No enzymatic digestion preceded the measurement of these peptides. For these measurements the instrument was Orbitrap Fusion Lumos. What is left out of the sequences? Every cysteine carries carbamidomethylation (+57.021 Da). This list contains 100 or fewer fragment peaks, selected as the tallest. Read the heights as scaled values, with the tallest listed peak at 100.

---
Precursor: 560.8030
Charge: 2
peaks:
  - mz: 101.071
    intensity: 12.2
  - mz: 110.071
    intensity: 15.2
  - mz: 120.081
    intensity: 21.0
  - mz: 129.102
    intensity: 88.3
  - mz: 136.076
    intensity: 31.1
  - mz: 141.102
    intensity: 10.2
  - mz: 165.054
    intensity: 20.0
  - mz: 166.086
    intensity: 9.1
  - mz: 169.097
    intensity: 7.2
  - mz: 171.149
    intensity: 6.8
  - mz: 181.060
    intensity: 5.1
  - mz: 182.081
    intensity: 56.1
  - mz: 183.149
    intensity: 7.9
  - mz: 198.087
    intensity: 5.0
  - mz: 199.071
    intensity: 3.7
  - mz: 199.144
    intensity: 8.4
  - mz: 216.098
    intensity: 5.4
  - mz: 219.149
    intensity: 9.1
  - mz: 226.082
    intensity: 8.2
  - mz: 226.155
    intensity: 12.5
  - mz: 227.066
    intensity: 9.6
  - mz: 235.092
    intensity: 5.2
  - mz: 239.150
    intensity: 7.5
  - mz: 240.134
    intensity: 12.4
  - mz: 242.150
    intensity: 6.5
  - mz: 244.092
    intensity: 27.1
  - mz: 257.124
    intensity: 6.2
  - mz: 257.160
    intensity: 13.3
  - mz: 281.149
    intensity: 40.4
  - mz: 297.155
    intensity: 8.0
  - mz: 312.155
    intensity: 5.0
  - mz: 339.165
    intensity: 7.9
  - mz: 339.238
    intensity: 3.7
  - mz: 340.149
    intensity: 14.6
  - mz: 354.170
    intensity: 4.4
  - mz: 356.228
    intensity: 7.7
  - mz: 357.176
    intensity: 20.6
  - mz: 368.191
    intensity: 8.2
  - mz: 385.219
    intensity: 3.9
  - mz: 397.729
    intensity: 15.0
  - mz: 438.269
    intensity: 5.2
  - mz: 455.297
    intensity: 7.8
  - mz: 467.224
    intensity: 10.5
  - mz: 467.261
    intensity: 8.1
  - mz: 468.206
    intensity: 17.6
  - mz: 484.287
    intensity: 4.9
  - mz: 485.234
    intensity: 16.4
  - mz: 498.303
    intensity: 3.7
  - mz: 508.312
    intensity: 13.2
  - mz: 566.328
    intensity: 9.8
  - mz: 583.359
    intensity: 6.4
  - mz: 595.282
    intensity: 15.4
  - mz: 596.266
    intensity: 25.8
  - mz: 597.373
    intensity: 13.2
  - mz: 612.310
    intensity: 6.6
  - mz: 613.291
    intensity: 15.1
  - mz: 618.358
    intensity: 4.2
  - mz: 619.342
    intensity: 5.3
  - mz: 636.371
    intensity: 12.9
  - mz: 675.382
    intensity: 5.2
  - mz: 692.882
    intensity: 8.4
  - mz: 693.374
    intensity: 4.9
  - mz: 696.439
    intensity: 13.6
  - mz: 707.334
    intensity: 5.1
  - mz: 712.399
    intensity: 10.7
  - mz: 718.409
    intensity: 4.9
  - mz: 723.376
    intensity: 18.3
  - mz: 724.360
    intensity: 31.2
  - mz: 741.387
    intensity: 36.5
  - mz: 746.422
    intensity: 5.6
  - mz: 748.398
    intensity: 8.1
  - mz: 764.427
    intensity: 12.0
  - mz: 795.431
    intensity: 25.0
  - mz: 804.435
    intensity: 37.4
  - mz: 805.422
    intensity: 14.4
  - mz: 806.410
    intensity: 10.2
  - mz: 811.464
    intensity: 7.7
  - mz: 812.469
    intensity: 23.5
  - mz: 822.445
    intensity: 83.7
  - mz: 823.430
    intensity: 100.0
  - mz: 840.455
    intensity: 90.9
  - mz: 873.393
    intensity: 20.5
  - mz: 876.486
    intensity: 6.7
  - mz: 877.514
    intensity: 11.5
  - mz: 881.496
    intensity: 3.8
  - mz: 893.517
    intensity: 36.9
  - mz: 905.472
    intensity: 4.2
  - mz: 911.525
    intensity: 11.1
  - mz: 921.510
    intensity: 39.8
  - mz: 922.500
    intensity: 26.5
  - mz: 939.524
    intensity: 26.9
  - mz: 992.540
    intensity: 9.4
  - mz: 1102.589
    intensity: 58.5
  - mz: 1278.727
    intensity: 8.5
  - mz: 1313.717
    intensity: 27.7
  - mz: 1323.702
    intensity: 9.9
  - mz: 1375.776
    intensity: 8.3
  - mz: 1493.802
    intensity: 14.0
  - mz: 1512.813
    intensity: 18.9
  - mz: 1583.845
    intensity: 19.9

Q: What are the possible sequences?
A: {"QDLQQKVVY": "high"}

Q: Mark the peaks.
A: 101.071 (a1) | 136.076 (imm. Y) | 171.149 (internal-VV-28) | 182.081 (y1) | 199.144 (internal-VV) | 216.098 (a2) | 226.082 (b2-18) | 227.066 (b2-17) | 242.150 (internal-LQ) | 244.092 (b2) | 257.124 (internal-QQ) | 257.160 (internal-QK) | 281.149 (y2) | 339.165 (b3-18) | 340.149 (b3-17) | 356.228 (internal-QKV) | 357.176 (b3) | 385.219 (internal-QQK) | 455.297 (internal-QKVV) | 467.224 (b4-18) | 468.206 (b4-17) | 484.287 (internal-QQKV) | 485.234 (b4) | 498.303 (internal-LQQK) | 508.312 (y4) | 595.282 (b5-18) | 596.266 (b5-17) | 613.291 (b5) | 619.342 (y5-17) | 636.371 (y5) | 723.376 (b6-18) | 724.360 (b6-17) | 741.387 (b6) | 764.427 (y6) | 822.445 (b7-18) | 823.430 (b7-17) | 840.455 (b7) | 877.514 (y7) | 911.525 (a8) | 921.510 (b8-18) | 922.500 (b8-17) | 939.524 (b8) | 992.540 (y8)

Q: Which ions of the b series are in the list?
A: b2, b3, b4, b5, b6, b7 and b8.

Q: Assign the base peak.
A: m/z 823.430 is identified as b7-17, representing the first 7 residues (QDLQQKV), charge 1+ after loss of ammonia.

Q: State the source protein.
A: Macrosialin (CD68, P34810, Homo sapiens), residues 229 to 237.

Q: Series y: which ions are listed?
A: y1, y2, y4, y5, y6, y7 and y8.